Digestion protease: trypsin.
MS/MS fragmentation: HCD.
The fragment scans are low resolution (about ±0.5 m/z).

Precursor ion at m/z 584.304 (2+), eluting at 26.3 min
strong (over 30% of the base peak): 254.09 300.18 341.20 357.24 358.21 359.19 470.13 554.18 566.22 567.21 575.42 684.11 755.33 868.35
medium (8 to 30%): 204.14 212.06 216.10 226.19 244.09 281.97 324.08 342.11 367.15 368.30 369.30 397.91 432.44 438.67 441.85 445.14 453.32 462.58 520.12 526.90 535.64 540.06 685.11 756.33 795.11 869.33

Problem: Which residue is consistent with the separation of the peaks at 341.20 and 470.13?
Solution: Between the peaks lies a gap of 128.93, matching glutamate (E), for which the residue mass is 129.04.

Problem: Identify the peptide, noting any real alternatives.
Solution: EGILAVDEHGK
Confidence: confident

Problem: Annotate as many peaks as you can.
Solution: y2 204.14, y3 341.20, y4 470.13, y6 684.11, y7 755.33, y8 868.35, b3 300.18, y3-NH3 324.08, b3-H2O 281.97, prec-H2O++ 575.42, y6 M+1 685.11, y7 M+1 756.33, y8 M+1 869.33

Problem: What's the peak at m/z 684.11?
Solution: m/z: 684.11 | Ion: y6 | Description: the last 6 residues (VDEHGK), charge 1+

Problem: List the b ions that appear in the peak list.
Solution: b3.

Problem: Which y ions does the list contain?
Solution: y2, y3, y4, y6, y7 and y8.

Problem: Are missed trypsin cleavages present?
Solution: Missed cleavages: none.